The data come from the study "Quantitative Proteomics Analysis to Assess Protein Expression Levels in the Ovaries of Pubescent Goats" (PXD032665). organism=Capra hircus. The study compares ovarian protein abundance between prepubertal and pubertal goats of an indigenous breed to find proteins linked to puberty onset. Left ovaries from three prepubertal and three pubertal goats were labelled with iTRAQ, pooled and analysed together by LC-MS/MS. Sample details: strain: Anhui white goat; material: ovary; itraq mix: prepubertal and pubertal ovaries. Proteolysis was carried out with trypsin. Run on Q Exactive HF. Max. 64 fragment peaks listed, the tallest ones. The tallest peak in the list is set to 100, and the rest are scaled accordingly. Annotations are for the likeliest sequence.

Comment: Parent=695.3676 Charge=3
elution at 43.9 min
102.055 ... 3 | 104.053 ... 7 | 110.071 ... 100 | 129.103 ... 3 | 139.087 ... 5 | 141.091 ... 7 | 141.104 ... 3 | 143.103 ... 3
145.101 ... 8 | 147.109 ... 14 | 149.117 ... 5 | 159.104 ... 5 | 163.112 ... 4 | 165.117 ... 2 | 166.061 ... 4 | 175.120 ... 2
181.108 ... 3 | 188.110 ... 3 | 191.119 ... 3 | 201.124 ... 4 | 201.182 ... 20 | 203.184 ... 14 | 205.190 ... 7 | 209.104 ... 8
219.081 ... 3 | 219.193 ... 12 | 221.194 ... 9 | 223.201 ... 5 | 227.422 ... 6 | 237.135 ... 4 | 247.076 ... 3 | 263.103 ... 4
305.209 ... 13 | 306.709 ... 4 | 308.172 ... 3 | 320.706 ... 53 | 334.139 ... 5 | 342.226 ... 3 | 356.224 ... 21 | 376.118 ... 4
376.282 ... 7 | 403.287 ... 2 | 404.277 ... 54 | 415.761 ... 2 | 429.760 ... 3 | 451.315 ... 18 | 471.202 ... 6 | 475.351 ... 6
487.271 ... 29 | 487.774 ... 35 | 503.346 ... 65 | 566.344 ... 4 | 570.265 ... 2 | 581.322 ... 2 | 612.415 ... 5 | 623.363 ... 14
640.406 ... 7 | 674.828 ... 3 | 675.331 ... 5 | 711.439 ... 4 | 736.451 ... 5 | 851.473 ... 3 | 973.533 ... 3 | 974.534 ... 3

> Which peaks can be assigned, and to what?
* 102.055 = immonium E
* 104.053 = immonium M
* 110.071 = immonium H
* 181.108 = int HA-28
* 209.104 = int HA
* 219.081 = int DM-28
* 237.135 = int VH
* 247.076 = int DM
* 263.103 = int FD
* 305.209 = cleaved tag
* 308.172 = int VHA
* 320.706 = b3^2
* 334.139 = int AFD
* 356.224 = b4^2
* 376.118 = int DME
* 376.282 = a1
* 404.277 = b1
* 429.760 = b5^2
* 451.315 = y1
* 475.351 = a2
* 487.271 = b6^2
* 487.774 = b6^2 isotope
* 503.346 = b2
* 566.344 = y2
* 612.415 = a3
* 623.363 = y3
* 640.406 = b3
* 674.828 = b9^2
* 711.439 = b4
* 736.451 = y4
* 851.473 = y5
* 973.533 = b6
* 974.534 = b6 isotope

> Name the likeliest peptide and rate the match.
(+304.21)-VVHAFDMEDLGDK(+304.21)
Certainty: firm